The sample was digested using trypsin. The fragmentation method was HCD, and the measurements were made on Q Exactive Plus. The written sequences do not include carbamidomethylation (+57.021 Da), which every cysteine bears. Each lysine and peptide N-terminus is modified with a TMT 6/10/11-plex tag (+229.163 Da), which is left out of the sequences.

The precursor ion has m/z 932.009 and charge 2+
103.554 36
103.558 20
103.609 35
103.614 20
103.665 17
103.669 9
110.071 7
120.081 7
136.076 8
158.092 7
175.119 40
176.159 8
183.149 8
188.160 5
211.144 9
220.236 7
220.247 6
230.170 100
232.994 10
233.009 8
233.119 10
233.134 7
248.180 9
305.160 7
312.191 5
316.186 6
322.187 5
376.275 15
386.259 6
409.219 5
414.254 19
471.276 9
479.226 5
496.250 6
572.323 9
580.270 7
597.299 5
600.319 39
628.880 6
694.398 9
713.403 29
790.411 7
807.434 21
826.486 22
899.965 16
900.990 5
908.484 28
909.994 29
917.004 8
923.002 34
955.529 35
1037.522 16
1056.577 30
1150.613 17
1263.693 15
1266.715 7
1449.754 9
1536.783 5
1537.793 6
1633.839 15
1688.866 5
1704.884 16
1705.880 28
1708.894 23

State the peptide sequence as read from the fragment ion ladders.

The precursor sits at m/z 932.009 with charge 2+, so the neutral mass is 1862.003 Da.

From a start of water plus a proton (19.018), the y ions read from the C-terminal end:
y1 175.119: +156.101 = R
y2 322.187: +147.068 = F
y3 409.219: +87.032 = S
y4 496.250: +87.031 = S
y5 597.299: +101.049 = T
y7 807.434: +210.135 = a gap consistent with L/I + P
y8 908.484: +101.050 = T
y9 1037.522: +129.038 = E
y10 1150.613: +113.091 = L/I
y11 1263.693: +113.080 = L/I
y(n) 1449.754: +186.061 = a gap consistent with W, or A + D, or E + G
y(n) 1536.783: +87.029 = S
MH+ exceeds the last y ion by 326.23, corresponding to P with the terminal +229.16

The b ladder begins at 1.007 (a proton) and is read from the N-terminus:
b2 414.254: +413.247 = a gap consistent with P + S, after taking off the terminal +229.16
b3 471.276: +57.022 = G
b4 600.319: +129.043 = E
b5 713.403: +113.084 = L/I
b6 826.486: +113.083 = L/I
b7 955.529: +129.043 = E
b8 1056.577: +101.048 = T
b10 1266.715: +210.138 = a gap consistent with L/I + P

So far the sequence reads PSGELLET[210.138 Da]TSSFR, with masses in place of the unread parts. I and L are not distinguished.

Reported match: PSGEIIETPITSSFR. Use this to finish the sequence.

210.138: PI, 210.137 by calculation
The whole peptide comes to 1861.999 Da, against 1862.003 measured.

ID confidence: almost certain
Fragment matches: {"tag ion": 230.170, "y1": 175.119, "b4": 600.319, "b7": 955.529, "p-18^2": 923.002, "b8": 1056.577, "b5": 713.403, "y8": 908.484, "b6": 826.486, "y7": 807.434, "b2": 414.254, "y10": 1150.613, "y9": 1037.522, "y11": 1263.693, "int(PI)": 211.144, "a4": 572.323, "b3": 471.276, "y13": 1449.754, "int(PI-28)": 183.149, "y2-17": 305.160, "b10": 1266.715, "y5-17": 580.270, "y1-17": 158.092, "F immonium": 120.081, "y7-17": 790.411, "a2": 386.259, "y14 M+1": 1537.793, "y4": 496.250, "int(TPI)": 312.191, "y14": 1536.783, "y2": 322.187, "y3": 409.219, "y5": 597.299, "y4-17": 479.226}